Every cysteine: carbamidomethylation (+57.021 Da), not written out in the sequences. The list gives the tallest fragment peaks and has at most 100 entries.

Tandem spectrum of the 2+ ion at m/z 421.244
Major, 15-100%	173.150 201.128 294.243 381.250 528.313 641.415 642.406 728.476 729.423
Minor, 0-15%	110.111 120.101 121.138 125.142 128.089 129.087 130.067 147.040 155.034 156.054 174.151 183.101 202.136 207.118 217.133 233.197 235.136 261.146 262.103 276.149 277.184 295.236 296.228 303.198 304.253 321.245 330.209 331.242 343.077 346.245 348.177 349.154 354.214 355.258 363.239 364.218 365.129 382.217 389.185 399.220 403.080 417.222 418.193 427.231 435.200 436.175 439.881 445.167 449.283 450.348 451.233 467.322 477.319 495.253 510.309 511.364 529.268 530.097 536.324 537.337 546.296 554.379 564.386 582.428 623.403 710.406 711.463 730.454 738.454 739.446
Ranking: {"LSLFSFK": "60%"}
Neutral mass: 840.473 Da
Peak identities: none

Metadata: Sample conditions: run type: standard. The peptide ions were fragmented by HCD. No biological sample was used; the peptides were synthesised.